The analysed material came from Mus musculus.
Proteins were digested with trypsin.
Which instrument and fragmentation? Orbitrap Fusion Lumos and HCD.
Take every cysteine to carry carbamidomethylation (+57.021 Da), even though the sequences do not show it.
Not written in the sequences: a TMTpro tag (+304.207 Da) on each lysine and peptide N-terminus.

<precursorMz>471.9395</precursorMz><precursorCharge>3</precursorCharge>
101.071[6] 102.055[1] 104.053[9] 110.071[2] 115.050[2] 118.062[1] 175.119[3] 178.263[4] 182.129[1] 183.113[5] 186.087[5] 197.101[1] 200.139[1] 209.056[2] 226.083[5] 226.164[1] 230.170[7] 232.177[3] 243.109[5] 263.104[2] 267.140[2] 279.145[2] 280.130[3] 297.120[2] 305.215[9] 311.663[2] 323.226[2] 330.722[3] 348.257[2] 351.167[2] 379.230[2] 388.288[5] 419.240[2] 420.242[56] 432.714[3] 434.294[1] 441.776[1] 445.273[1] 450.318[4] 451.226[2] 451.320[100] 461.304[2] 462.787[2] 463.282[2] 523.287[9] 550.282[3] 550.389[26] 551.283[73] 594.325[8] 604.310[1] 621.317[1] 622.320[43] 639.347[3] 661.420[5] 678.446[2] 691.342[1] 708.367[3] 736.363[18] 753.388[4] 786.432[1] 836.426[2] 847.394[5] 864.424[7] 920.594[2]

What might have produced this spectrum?
DMANQVK
Reliability: 0.99

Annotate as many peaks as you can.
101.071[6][Imm-Q] 102.055[1][n/a] 104.053[9][Imm-M] 110.071[2][n/a] 115.050[2][n/a] 118.062[1][n/a] 175.119[3][n/a] 178.263[4][n/a] 182.129[1][n/a] 183.113[5][n/a] 186.087[5][internal AN] 197.101[1][n/a] 200.139[1][n/a] 209.056[2][n/a] 226.083[5][n/a] 226.164[1][y1(2+)] 230.170[7][n/a] 232.177[3][n/a] 243.109[5][internal NQ] 263.104[2][n/a] 267.140[2][n/a] 279.145[2][n/a] 280.130[3][n/a] 297.120[2][n/a] 305.215[9][whole tag] 311.663[2][n/a] 323.226[2][n/a] 330.722[3][n/a] 348.257[2][n/a] 351.167[2][n/a] 379.230[2][n/a] 388.288[5][n/a] 419.240[2][n/a] 420.242[56][b1] 432.714[3][n/a] 434.294[1][y1-NH3] 441.776[1][n/a] 445.273[1][n/a] 450.318[4][n/a] 451.226[2][n/a] 451.320[100][y1] 461.304[2][n/a] 462.787[2][n/a] 463.282[2][n/a] 523.287[9][a2] 550.282[3][n/a] 550.389[26][y2] 551.283[73][b2] 594.325[8][a3] 604.310[1][b3-H2O] 621.317[1][n/a] 622.320[43][b3] 639.347[3][n/a] 661.420[5][y3-NH3] 678.446[2][y3] 691.342[1][n/a] 708.367[3][a4] 736.363[18][b4] 753.388[4][n/a] 786.432[1][n/a] 836.426[2][a5] 847.394[5][b5-NH3] 864.424[7][b5] 920.594[2][n/a]

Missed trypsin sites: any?
None present.

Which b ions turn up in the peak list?
b1, b2, b3, b4 and b5.

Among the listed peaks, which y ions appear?
y1, y2 and y3.

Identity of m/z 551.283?
At m/z 551.283 the ion is b2, which denotes the first 2 residues (DM), charge 1+.